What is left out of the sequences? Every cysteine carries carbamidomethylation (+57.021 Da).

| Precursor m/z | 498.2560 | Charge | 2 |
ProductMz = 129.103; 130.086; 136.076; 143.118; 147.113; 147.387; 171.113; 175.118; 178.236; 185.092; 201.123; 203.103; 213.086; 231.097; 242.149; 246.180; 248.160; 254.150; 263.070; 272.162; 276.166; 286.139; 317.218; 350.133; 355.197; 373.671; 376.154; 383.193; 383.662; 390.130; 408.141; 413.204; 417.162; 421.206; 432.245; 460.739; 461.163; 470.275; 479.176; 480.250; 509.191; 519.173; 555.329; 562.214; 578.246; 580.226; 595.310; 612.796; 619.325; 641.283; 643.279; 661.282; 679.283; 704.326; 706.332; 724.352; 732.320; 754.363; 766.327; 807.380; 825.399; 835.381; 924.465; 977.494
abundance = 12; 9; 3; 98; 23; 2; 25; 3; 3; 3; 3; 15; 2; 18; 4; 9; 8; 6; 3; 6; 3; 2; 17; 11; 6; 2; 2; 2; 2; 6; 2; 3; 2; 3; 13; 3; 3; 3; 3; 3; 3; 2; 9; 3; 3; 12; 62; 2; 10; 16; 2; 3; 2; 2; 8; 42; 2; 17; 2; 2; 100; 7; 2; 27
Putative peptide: GLTEYDAVK - 0.99
Mods: none | Precursor neutral mass: 994.497 Da | Cleavage: one end was not made by the enzyme
Fragment annotation:
129.103  y1-18
130.086  y1-17
136.076  imm. Y
143.118  a2
147.113  y1
171.113  b2
203.103  int(TE-28)
213.086  int(TE-18)
231.097  int(TE)
246.180  y2
254.150  b3-18
272.162  b3
286.139  int(DAV)
317.218  y3
350.133  int(YDA)
383.193  b4-18
390.130  int(EYD-18)
408.141  int(EYD)
413.204  y7^2
432.245  y4
460.739  y8-18^2
479.176  int(EYDA)
509.191  int(TEYD)
595.310  y5
661.282  b6-18
724.352  y6
732.320  b7-18
825.399  y7

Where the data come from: Species in the dataset: Spodoptera frugiperda and Trichoplusia ni. Conditions of this sample: strain: High Five; material: cells; extract: tryptic peptides, high pH reversed-phase prefractionated; method: MaxQuant Andromeda peak list, HCD FTMS. For digestion, trypsin was used. Fragment m/z values are singly charged equivalents where a charge could be assigned, and as recorded otherwise.